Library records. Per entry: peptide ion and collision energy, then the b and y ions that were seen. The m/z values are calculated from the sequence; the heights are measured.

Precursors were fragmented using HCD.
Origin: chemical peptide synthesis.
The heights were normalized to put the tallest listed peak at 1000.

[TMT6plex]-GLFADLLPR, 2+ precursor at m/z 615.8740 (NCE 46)
[175.119] 250 (y1)
[272.172] 320 (y2)
[287.192] 200 (b1)
[385.256] 50 (y3)
[400.276] 220 (b2)
[498.340] 440 (y4)
[547.344] 210 (b3)
[613.367] 20 (y5)
[618.381] 120 (b4)
[684.404] 30 (y6)
[733.408] 1000 (b5)
[831.472] 30 (y7)
[846.492] 90 (b6)
[944.556] 10 (y8)

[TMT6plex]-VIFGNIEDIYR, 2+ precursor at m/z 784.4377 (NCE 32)
[175.119] 450 (y1)
[329.239] 1000 (b1)
[338.182] 80 (y2)
[442.323] 640 (b2)
[451.266] 980 (y3)
[566.293] 260 (y4)
[589.391] 240 (b3)
[646.413] 80 (b4)
[695.336] 50 (y5)
[760.456] 320 (b5)
[808.420] 50 (y6)
[873.540] 140 (b6)
[922.463] 60 (y7)
[979.484] 300 (y8)
[1002.582] 170 (b7)
[1117.609] 740 (b8)
[1126.553] 460 (y9)
[1230.693] 160 (b9)
[1239.637] 630 (y10)
[1393.756] 110 (b10)

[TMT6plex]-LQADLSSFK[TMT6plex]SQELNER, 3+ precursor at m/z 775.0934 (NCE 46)
[175.119] 1000 (y1)
[304.162] 160 (y2)
[343.254] 930 (b1)
[418.204] 130 (y3)
[471.313] 590 (b2)
[531.289] 330 (y4)
[542.350] 180 (b3)
[616.843] 20 (y8^2+)
[657.377] 870 (b4)
[660.331] 80 (y5)
[690.378] 10 (y9^2+)
[724.929] 50 (b9^2+)
[733.894] 10 (y10^2+)
[768.445] 30 (b10^2+)
[770.461] 130 (b5)
[788.390] 60 (y6)
[832.475] 30 (b11^2+)
[833.952] 40 (y12^2+)
[857.493] 90 (b6)
[875.422] 120 (y7)
[891.465] 10 (y13^2+)
[896.996] 20 (b12^2+)
[926.984] 10 (y14^2+)
[944.525] 60 (b7)
[1091.593] 30 (b8)
[1232.680] 10 (y8)

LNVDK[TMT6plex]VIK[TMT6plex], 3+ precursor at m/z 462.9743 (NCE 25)
[228.134] 520 (b2)
[327.203] 70 (b3)
[376.276] 540 (y1)
[400.247] 160 (b5^2+)
[442.230] 20 (b4)
[449.782] 110 (b6^2+)
[473.347] 310 (y4^2+)
[489.360] 840 (y2)
[506.324] 20 (b7^2+)
[530.860] 820 (y5^2+)
[580.394] 1000 (y6^2+)
[588.428] 290 (y3)
[637.416] 330 (y7^2+)
[799.488] 40 (b5)
[898.556] 20 (b6)

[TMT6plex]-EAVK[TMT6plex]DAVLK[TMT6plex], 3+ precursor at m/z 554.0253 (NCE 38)
[359.213] 210 (b1)
[376.276] 290 (y1)
[430.250] 130 (b2)
[443.792] 90 (b4^2+)
[489.360] 280 (y2)
[501.305] 1000 (b5^2+)
[529.318] 110 (b3)
[536.824] 300 (b6^2+)
[566.379] 130 (y6^2+)
[586.358] 330 (b7^2+)
[588.428] 120 (y3)
[615.913] 90 (y7^2+)
[642.900] 160 (b8^2+)
[651.431] 250 (y8^2+)
[659.465] 380 (y4)
[774.492] 90 (y5)
[1001.603] 30 (b5)
[1171.709] 20 (b7)
[1284.793] 10 (b8)

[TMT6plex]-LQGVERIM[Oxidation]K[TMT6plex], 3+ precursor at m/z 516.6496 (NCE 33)
[318.701] 169 (y3^2+)
[343.254] 415 (b1)
[376.276] 1000 (y1)
[396.752] 431 (y4^2+)
[456.777] 584 (b6^2+)
[471.313] 492 (b2)
[513.319] 154 (b7^2+)
[523.311] 523 (y2)
[528.334] 569 (b3)
[539.318] 231 (y7^2+)
[586.837] 138 (b8^2+)
[603.347] 569 (y8^2+)
[627.403] 662 (b4)
[636.395] 308 (y3)
[756.445] 338 (b5)

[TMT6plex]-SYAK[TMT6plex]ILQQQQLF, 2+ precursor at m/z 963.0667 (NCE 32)
[166.086] 20 (y1)
[279.170] 20 (y2)
[480.266] 40 (b2)
[551.303] 20 (b3)
[567.868] 70 (b6^2+)
[631.897] 160 (b7^2+)
[695.927] 250 (b8^2+)
[759.956] 500 (b9^2+)
[823.985] 1000 (b10^2+)
[880.527] 510 (b11^2+)
[908.561] 110 (b4)
[1021.645] 130 (b5)
[1134.729] 130 (b6)
[1262.787] 140 (b7)
[1390.846] 90 (b8)
[1518.904] 70 (b9)

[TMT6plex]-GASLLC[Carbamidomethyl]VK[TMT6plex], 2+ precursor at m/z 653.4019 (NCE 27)
[287.192] 270 (b1)
[358.229] 480 (b2)
[376.276] 1000 (y1)
[445.261] 440 (b3)
[475.344] 340 (y2)
[558.345] 610 (b4)
[635.375] 850 (y3)
[671.429] 720 (b5)
[748.459] 440 (y4)
[831.460] 330 (b6)
[861.543] 160 (y5)
[930.528] 260 (b7)
[948.575] 260 (y6)
[1019.612] 70 (y7)

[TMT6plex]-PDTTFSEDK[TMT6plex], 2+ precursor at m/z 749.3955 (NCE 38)
[327.223] 20 (b1)
[376.276] 1000 (y1)
[442.250] 930 (b2)
[491.303] 210 (y2)
[543.298] 170 (b3)
[620.345] 80 (y3)
[644.345] 180 (b4)
[707.377] 200 (y4)
[791.414] 130 (b5)
[854.446] 130 (y5)
[878.446] 70 (b6)
[955.493] 100 (y6)
[1007.488] 70 (b7)
[1056.541] 160 (y7)
[1122.515] 220 (b8)
[1171.568] 30 (y8)